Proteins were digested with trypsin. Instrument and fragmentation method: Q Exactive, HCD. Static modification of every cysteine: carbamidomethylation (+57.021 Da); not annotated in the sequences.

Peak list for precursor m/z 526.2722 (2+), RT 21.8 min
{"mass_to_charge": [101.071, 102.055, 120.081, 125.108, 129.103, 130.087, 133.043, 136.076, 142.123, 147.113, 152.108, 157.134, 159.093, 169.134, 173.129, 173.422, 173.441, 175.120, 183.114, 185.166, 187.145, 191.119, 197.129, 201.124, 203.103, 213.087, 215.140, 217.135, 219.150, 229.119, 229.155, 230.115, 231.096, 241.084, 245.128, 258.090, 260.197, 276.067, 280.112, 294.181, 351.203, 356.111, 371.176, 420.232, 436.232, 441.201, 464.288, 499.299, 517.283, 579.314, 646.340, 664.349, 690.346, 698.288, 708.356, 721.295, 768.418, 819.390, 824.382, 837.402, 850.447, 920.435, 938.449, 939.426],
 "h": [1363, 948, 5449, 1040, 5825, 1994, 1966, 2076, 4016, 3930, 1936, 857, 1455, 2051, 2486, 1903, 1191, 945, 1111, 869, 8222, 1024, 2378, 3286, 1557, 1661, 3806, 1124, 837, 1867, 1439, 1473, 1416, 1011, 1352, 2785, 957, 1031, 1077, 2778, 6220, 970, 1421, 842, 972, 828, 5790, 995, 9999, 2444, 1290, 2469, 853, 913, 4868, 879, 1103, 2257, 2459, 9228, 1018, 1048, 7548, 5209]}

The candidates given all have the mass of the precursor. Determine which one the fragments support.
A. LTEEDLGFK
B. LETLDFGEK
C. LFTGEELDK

Result: A, LTEEDLGFK.

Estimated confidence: 99%
Fragment annotation: 147.11: y1, 294.18: y2, 351.20: y3, 464.29: y4, 579.31: y5, 708.36: y6, 837.40: y7, 938.45: y8, 215.14: b2, 129.10: y1-H2O, 130.09: y1-NH3, 690.35: y6-H2O, 819.39: y7-H2O, 920.44: y8-H2O, 197.13: b2-H2O, 187.15: a2, 201.12: internal DL-CO, 203.10: internal TE-CO, 213.09: internal TE-H2O, 229.12: internal DL, 231.10: internal TE, 102.06: immonium E, 120.08: immonium F